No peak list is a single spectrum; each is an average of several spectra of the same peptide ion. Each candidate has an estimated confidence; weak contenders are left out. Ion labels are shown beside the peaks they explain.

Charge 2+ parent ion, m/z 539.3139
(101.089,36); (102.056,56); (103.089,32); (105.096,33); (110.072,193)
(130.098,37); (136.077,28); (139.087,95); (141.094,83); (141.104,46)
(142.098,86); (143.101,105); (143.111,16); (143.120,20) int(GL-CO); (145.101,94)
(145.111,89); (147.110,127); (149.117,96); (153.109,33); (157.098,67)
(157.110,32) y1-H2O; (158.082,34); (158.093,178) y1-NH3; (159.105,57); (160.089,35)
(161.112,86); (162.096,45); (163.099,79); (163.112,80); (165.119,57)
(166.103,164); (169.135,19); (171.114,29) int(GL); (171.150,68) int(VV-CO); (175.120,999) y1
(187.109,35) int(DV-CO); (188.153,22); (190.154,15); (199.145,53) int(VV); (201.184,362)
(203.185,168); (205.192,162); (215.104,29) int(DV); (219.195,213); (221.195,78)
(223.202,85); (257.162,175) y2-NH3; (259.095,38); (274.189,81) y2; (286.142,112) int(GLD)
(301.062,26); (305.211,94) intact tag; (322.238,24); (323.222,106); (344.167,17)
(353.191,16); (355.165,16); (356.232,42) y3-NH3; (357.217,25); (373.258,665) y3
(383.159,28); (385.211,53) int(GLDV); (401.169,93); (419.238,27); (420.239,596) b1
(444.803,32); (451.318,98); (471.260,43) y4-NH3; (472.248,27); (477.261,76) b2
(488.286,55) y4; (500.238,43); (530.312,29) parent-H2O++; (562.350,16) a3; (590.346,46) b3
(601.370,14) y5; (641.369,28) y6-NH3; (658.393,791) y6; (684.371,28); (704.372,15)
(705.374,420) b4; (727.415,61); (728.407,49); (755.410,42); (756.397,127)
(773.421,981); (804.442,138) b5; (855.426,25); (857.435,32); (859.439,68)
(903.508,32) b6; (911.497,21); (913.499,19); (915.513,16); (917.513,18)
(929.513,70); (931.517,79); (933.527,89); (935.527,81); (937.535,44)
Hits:
1. [+304.2054]-N[+0.9840]GLDVVR (near certain)
Molecular formula: C39[13C]7H80N13[15N]O15; Explained intensity: 47%; Bond coverage: 6 of 6

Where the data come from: Sample species: Escherichia coli. Fragmented using HCD.